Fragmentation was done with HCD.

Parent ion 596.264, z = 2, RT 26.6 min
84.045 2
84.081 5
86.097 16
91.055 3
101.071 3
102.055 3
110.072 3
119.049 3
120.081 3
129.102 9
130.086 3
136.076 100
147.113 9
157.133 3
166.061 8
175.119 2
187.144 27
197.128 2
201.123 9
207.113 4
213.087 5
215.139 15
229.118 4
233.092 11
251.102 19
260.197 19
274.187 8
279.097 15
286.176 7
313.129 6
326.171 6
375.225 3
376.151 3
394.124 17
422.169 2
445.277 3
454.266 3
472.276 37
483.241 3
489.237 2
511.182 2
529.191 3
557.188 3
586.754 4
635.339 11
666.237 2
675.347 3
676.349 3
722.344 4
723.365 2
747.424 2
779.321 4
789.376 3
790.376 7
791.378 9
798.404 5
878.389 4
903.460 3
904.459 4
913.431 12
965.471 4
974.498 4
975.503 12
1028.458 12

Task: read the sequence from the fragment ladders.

With a charge of 2+, the precursor at m/z 596.264 amounts to 1190.513 Da as a neutral molecule.

Stepping through the y ions from the C-terminus, beginning from water plus a proton (19.018):
y1 147.113: +128.095 = K
y2 260.197: +113.084 = L/I
y3 375.225: +115.028 = D
y4 472.276: +97.051 = P
y5 635.339: +163.063 = Y
y6 798.404: +163.065 = Y
y7 913.431: +115.027 = D
y8 1028.458: +115.027 = D
Between the last y ion and the whole peptide (MH+): 163.06 = Y

The b series goes from the N-terminus, and its starting value is a proton (1.007):
b2 279.097: +278.090 = tentatively D + Y, or F + M, or M + M(+15.99), order unknown
b3 394.124: +115.027 = D
b4 557.188: +163.064 = Y

Assigned peptide YDDYYPDLK, theoretical mass 1190.513 Da. Caveat: nothing in these steps tells L from I.

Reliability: 99%
Annotated peaks: y1 = 147.11 | y2 = 260.20 | y3 = 375.23 | y4 = 472.28 | y5 = 635.34 | y6 = 798.40 | y7 = 913.43 | y8 = 1028.46 | b2 = 279.10 | b3 = 394.12 | b4 = 557.19 | y1-H2O = 129.10 | y1-NH3 = 130.09 | y4-H2O = 454.27 | a2 = 251.10 | a4 = 529.19 | internal DL-CO = 201.12 | internal PD = 213.09 | internal DL = 229.12 | internal PDL = 326.17 | internal YPD = 376.15 | internal YPDL = 489.24 | K-NH3 immonium = 84.08 | L/I immonium = 86.10 | Y immonium = 136.08